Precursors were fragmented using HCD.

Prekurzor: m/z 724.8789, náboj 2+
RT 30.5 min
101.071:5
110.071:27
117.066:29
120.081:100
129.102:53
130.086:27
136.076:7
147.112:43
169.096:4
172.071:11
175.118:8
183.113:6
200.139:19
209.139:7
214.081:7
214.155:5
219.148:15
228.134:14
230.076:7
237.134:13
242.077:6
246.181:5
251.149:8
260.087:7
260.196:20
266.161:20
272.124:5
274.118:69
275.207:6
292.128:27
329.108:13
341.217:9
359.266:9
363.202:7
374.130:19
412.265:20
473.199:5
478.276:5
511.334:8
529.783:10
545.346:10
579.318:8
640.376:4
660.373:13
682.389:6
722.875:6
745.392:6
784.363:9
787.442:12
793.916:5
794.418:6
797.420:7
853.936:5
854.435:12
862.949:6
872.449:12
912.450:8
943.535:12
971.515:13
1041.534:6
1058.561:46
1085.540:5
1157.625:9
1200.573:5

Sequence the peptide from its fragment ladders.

Since the precursor at m/z 724.8789 has charge 2+, its neutral mass is 1447.743 Da.

Start at 19.018 (water plus a proton) and follow the y series from the C-terminus:
y1 147.112: +128.094 = K
y2 275.207: +128.095 = K
y3 412.265: +137.058 = H
y4 511.334: +99.069 = V
y5 640.376: +129.042 = E
y6 787.442: +147.066 = F
y? 943.535: +156.093 = perhaps R, or G + V (order unknown)
y? 1058.561: +115.026 = perhaps D
y? 1157.625: +99.064 = V
Subtracting the last y ion from MH+: 291.13 = perhaps Q + Y (order unknown)

These singly charged ions give only part of the sequence: <291.13>V<115.026><156.093>FEVHKK.

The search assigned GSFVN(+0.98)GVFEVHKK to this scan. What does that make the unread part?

291.13: GSF, 291.122 by calculation
115.026: N(+0.98), 115.027 by calculation
156.093: GV, 156.090 by calculation
The whole peptide comes to 1447.746 Da, against 1447.743 measured.

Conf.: secure, 99%
Peak annotations: 120.081 -> imm F | 274.118 -> b3-H2O | 129.102 -> y1-H2O | 1058.561 -> y9 | 147.112 -> y1 | 117.066 -> a2 | 130.086 -> y1-NH3 | 110.071 -> imm H | 292.128 -> b3 | 412.265 -> y3 | 266.161 -> int HK | 237.134 -> int VH | 943.535 -> y8 | 787.442 -> y6 | 529.783 -> y9(2+) | 1157.625 -> y10 | 579.318 -> y10(2+) | 511.334 -> y4 | 209.139 -> int VH-CO | 275.207 -> y2 | 1041.534 -> y9-NH3 | 272.124 -> int VN(+0.98)G | 640.376 -> y5